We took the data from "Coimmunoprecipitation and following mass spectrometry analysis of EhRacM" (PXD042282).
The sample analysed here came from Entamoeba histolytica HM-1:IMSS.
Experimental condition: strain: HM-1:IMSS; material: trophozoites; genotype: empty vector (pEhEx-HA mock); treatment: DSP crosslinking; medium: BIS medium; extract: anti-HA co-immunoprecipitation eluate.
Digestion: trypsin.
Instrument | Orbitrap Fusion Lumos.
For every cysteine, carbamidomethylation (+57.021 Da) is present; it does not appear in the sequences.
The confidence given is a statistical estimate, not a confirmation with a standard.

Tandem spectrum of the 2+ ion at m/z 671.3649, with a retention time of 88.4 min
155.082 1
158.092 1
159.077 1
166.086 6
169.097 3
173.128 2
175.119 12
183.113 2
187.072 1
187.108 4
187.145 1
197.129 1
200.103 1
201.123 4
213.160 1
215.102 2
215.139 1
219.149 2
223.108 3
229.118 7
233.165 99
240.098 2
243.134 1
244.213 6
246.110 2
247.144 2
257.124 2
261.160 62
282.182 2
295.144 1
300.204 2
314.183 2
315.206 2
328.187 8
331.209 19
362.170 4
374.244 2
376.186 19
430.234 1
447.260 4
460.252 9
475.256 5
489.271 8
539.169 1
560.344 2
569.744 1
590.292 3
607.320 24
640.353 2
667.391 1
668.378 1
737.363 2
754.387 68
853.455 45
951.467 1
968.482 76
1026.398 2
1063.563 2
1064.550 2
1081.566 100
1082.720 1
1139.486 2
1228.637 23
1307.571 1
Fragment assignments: 1081.57 -> y(9); 233.17 -> a(2); 968.48 -> y(8); 754.39 -> y(6); 261.16 -> b(2); 853.46 -> y(7); 607.32 -> y(5); 1228.64 -> y(10); 376.19 -> internal FLD; 331.21 -> y(3); 175.12 -> y(1); 460.25 -> y(4); 328.19 -> internal LDV; 489.27 -> b(4); 229.12 -> internal LD; 475.26 -> internal FLDV; 201.12 -> internal LD-28; 187.11 -> internal DV-28; 362.17 -> internal DVF; 590.29 -> y(5)-17; 374.24 -> b(3); 1064.55 -> y(9)-17; 219.15 -> internal VF-28; 247.14 -> internal VF; 314.18 -> y(3)-17; 215.10 -> internal DV; 1063.56 -> y(9)-18; 737.36 -> y(6)-17; 187.07 -> internal EG; 158.09 -> y(1)-17; 159.08 -> internal EG-28; 295.14 -> internal FF
Candidate: IFLDVFFEGVR
Confidence: 0.99
Also possible: none in contention
Formula: C66H96N14O16
Bonds covered: 9 of 10
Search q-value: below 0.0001
Source protein: Rap-GAP domain-containing protein (EHI_138990, B1N3Q0)
Residues whose order the peaks leave open: G9-V10